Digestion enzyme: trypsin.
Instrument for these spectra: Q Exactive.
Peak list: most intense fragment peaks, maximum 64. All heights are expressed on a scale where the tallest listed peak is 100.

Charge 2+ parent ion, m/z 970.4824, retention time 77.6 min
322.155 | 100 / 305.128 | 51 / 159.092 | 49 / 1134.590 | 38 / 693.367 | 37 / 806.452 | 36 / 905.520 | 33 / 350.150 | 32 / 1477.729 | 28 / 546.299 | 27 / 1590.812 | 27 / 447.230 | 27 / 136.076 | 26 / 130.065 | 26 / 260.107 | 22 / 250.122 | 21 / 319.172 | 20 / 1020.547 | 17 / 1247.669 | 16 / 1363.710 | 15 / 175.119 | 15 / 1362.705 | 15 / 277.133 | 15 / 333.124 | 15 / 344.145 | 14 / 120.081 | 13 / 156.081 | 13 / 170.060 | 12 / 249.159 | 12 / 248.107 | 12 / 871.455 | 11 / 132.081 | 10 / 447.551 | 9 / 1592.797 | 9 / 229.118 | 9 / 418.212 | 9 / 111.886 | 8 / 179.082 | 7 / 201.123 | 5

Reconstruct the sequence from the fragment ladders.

Converting the precursor at m/z 970.4824 (2+) to neutral mass gives 1938.950 Da.

y series, read from the C-terminus, starting from water plus a proton (19.018):
y1 175.119: +156.101 = R
y3 319.172: +144.053 = perhaps G + S (order unknown)
y4 447.230: +128.058 = Q
y5 546.299: +99.069 = V
y6 693.367: +147.068 = F
y7 806.452: +113.085 = L/I
y8 905.520: +99.068 = V
y9 1020.547: +115.027 = D
y10 1134.590: +114.043 = N
y11 1247.669: +113.079 = L/I
y12 1362.705: +115.036 = D
y13 1477.729: +115.024 = D
y14 1590.812: +113.083 = L/I
From the final y ion to the full peptide (MH+): 349.15 = perhaps W + Y (order unknown)

Combined: [gap 349.15]LDDLNDVLFVQ[gap 144.053]R. These steps give only the mass of each gap. L stands for leucine or isoleucine, which have the same mass.

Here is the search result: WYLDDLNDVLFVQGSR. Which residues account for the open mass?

349.15: WY, 349.143 by calculation
144.053: GS, 144.053 by calculation
Peptide mass: 1938.948 Da (calculated).

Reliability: high, 99%
Annotated peaks:
120.081	imm F
136.076	imm Y
159.092	imm W
175.119	y1
201.123	int(LD-CO)
229.118	int(LD)
319.172	y3
322.155	a2
344.145	int(LDD)
350.150	b2
447.230	y4
546.299	y5
693.367	y6
806.452	y7
905.520	y8
1020.547	y9
1134.590	y10
1247.669	y11
1362.705	y12
1363.710	y12 isotope
1477.729	y13
1590.812	y14